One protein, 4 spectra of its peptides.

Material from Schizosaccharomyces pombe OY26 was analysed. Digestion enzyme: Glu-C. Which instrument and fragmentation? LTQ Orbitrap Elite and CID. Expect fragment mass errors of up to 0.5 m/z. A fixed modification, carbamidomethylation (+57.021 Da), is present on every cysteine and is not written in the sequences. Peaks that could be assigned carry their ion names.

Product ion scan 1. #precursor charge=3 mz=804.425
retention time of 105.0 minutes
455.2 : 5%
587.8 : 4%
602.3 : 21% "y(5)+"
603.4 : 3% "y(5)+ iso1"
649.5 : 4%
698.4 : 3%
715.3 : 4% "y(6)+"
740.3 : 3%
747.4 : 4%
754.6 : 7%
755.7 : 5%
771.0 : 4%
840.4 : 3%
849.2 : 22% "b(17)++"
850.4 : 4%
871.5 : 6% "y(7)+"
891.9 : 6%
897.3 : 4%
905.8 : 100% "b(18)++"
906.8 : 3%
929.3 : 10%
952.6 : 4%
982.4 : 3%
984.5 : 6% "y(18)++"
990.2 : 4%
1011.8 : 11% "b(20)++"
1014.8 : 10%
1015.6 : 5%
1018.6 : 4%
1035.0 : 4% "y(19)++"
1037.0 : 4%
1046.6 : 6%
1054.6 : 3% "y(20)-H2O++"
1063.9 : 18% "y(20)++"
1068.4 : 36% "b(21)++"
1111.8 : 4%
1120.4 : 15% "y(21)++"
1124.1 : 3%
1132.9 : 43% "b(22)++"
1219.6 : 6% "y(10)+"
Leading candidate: TALGTGLVHSVGVSNFRIPDLEE (high, 99%)

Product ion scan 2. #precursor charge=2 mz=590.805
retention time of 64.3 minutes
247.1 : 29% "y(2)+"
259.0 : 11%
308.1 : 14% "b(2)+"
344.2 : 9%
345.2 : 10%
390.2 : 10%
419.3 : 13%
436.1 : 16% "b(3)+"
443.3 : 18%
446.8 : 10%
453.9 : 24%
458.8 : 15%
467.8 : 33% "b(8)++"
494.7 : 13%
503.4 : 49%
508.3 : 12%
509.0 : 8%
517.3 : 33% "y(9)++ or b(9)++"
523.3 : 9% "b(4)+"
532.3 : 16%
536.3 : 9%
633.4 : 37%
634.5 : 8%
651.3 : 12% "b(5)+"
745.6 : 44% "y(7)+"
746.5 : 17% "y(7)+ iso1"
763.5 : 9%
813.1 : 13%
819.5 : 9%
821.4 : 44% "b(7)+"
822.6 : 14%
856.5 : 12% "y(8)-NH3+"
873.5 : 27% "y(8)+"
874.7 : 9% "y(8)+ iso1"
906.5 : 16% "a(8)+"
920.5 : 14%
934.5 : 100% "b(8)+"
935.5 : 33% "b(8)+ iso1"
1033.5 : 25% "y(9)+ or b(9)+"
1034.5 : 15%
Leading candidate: FCQSKGIIVE (high, 99%)

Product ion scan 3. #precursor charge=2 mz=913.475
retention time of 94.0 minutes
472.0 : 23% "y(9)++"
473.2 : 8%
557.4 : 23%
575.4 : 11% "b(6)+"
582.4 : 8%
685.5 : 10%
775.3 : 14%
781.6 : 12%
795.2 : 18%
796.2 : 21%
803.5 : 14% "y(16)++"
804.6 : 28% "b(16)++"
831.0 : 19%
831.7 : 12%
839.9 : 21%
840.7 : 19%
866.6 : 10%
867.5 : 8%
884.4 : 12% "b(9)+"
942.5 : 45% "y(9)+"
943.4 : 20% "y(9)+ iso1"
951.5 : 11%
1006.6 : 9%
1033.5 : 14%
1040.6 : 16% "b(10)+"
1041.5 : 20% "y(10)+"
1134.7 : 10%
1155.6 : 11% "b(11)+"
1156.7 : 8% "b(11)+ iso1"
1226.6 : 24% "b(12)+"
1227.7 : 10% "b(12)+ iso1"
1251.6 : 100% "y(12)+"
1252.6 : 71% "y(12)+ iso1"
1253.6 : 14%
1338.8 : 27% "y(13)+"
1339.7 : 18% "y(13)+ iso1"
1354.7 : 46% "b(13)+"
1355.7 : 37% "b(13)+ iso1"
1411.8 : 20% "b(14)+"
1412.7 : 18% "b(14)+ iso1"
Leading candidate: GYGPLSPLVRDAQGPVAE (high, 99%)

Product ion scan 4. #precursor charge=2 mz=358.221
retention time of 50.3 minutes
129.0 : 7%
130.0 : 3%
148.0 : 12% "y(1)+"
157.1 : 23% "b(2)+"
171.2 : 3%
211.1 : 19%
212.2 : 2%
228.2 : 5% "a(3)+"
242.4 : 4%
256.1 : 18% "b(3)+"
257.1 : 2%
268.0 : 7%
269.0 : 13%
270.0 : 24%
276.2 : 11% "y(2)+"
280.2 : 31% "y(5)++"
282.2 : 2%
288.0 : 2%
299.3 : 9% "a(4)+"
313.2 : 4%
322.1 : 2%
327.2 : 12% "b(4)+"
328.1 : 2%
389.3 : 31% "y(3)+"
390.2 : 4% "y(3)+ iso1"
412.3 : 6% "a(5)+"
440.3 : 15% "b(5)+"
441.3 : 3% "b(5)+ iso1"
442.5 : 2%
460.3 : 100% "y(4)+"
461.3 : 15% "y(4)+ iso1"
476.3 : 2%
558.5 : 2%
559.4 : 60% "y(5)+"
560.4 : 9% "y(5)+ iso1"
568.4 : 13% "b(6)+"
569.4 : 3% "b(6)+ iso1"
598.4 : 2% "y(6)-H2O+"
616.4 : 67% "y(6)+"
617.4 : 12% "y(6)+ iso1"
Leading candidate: VGVALKE (high, 99%)

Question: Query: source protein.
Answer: NAD/NADP-dependent indole-3-acetaldehyde reductase (SPAC19G12.09, O13848).

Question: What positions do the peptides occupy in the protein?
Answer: VGVALKE (60-66), TALGTGLVHSVGVSNFRIPDLEE (130-152), FCQSKGIIVE (182-191), GYGPLSPLVRDAQGPVAE (192-209).

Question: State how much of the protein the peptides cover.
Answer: 20% of the sequence (58 out of 284 residues).